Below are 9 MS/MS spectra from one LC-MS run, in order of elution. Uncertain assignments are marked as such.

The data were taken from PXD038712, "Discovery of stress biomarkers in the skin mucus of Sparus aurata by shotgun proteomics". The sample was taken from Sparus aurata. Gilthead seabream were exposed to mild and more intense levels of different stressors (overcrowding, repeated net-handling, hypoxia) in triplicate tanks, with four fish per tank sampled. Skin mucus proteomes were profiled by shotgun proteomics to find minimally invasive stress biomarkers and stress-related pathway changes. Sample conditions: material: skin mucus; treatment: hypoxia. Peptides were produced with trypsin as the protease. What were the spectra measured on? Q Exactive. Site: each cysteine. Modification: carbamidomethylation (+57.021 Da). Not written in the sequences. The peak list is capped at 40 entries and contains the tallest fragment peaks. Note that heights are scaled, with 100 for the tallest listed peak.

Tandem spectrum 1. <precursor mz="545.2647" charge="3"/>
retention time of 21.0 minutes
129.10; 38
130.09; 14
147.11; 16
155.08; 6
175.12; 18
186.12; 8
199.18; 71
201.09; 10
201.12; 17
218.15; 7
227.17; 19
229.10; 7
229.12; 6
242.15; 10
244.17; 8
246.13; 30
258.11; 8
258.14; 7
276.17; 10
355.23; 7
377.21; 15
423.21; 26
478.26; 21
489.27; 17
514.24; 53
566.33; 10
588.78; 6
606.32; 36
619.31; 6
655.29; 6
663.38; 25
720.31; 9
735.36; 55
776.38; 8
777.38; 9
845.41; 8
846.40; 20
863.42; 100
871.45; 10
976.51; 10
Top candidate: CIGKPGSTLDNSEQK [60%]
Annotated peaks: 147.11 (y1), 246.13 (y4^2), 720.31 (y6), 129.10 (y1-18), 130.09 (y1-17), 258.14 (y2-17)

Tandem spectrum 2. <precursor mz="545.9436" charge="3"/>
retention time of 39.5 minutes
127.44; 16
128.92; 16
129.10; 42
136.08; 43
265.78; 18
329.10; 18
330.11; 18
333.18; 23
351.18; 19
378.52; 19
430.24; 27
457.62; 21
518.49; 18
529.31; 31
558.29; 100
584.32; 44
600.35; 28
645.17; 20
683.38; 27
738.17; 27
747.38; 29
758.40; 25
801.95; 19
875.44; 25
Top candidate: AVRQEYMSLPQGEK [90%]
Calculated mass: 1634.8086 Da
Annotated peaks: 333.18 (y3), 558.29 (y5), 758.40 (y7), 584.32 (b5), 747.38 (b6), 129.10 (y1-18), 136.08 (imm Y)

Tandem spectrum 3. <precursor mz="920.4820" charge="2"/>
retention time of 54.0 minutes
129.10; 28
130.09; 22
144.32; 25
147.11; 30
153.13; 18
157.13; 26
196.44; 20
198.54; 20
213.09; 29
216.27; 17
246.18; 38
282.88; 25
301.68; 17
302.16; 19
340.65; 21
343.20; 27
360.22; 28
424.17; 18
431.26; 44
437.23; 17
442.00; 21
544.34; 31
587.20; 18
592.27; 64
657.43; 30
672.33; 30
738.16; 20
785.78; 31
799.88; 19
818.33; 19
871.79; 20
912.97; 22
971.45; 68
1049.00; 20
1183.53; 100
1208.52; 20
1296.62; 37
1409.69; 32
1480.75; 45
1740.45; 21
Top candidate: AISREDANNPDILANVK [99%]
Calculated mass: 1838.9486 Da
Annotated peaks: 147.11 (y1), 246.18 (y2), 360.22 (y3), 431.26 (y4), 544.34 (y5), 657.43 (y6), 672.33 (b6), 971.45 (b9), 1183.53 (b11), 592.27 (b11^2), 1296.62 (b12), 1409.69 (b13), 129.10 (y1-18), 130.09 (y1-17), 343.20 (y3-17), 157.13 (a2), 213.09 (PD internal)

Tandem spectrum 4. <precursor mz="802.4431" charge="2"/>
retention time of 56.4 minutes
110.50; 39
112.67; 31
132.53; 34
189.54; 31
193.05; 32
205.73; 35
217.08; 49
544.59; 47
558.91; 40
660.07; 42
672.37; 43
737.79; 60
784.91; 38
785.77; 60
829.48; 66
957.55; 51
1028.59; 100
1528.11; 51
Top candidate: LFSEVAQQGELVRK [90%]
Calculated mass: 1602.8730 Da
Annotated peaks: 829.48 (y7), 957.55 (y8), 1028.59 (y9), 672.37 (y12^2)

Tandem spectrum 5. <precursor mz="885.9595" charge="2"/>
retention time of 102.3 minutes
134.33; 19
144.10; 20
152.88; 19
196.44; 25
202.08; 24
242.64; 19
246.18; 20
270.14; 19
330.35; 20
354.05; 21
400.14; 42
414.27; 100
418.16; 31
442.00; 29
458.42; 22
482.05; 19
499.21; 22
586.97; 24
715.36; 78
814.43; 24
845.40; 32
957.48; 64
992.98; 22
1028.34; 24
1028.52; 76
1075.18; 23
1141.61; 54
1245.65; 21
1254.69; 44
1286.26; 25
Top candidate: SNSEVLLALEGDEPAVK [99%]
Calculated mass: 1769.9047 Da
Annotated peaks: 246.18 (y2), 414.27 (y4), 715.36 (y7), 957.48 (y9), 1028.52 (y10), 1141.61 (y11), 1254.69 (y12), 202.08 (b2), 418.16 (b4), 814.43 (b8), 400.14 (b4-18), 499.21 (b5-18)

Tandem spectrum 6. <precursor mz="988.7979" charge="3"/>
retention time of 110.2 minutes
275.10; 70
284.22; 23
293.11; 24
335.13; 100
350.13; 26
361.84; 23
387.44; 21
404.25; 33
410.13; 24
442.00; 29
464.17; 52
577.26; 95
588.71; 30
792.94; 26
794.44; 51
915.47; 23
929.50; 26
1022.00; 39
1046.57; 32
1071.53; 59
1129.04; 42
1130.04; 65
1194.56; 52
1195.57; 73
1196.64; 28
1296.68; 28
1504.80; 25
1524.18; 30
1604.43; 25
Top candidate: (+42.01)-SYGNIMDVETTGASAETAKSDGLGYTGVK [90%]
Calculated mass: 2963.3706 Da
Annotated peaks: 404.25 (y4), 794.44 (y8), 1296.68 (y13), 1022.00 (y21^2), 1071.53 (y22^2), 1129.04 (y23^2), 1194.56 (y24^2), 293.11 (b2), 350.13 (b3), 464.17 (b4), 577.26 (b5), 275.10 (b2-18), 335.13 (YGN internal)

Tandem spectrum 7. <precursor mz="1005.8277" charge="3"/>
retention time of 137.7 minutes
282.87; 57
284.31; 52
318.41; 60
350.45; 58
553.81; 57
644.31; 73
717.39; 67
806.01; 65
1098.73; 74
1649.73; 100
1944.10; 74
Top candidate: AARDVMVEANTQEYAFNFLQQSLQNK [60%]
Annotated peaks: 717.39 (y6), 644.31 (b6), 1649.73 (b15)

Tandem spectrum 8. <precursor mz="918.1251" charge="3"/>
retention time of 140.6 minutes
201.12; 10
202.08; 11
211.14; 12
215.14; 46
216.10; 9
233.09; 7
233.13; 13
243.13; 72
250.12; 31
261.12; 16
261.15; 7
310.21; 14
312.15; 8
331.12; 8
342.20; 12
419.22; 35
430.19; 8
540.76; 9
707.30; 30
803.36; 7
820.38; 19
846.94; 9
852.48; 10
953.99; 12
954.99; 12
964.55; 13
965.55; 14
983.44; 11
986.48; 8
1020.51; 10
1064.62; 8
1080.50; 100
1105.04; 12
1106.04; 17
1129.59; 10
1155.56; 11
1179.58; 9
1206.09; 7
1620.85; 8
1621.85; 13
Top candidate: LEVTTGNMTNAGTFDHVFATLIGTGGK [90%]
Calculated mass: 2751.3538 Da
Annotated peaks: 261.15 (y3), 419.22 (y5), 964.55 (y10), 1620.85 (y16), 953.99 (y19^2), 1105.04 (y22^2), 1155.56 (y23^2), 1206.09 (y24^2), 243.13 (b2), 342.20 (b3), 215.14 (a2), 216.10 (GTG internal), 965.55 (y10 isotope), 1621.85 (y16 isotope)

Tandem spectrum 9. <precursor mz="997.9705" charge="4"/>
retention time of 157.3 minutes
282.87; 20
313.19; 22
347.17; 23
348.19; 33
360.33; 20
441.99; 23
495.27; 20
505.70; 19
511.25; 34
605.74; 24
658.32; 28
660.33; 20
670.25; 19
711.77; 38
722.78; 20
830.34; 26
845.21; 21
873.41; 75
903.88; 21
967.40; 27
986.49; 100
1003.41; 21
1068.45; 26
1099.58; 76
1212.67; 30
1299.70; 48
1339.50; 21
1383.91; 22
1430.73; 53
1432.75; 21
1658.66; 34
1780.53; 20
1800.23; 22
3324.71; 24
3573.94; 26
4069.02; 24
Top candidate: PEEMHQEEEAETFAFQAEIAQLMSLIINTFYSNK [90%]
Calculated mass: 3987.8547 Da
Annotated peaks: 348.19 (y3), 511.25 (y4), 658.32 (y5), 873.41 (y7), 986.49 (y8), 1099.58 (y9), 1212.67 (y10), 1299.70 (y11), 1430.73 (y12), 505.70 (b8^2), 605.74 (b10^2), 1339.50 (b11), 670.25 (b11^2), 1658.66 (b14), 967.40 (b16^2), 711.77 (b12-18^2), 313.19 (IAQ internal), 347.17 (AFQ internal)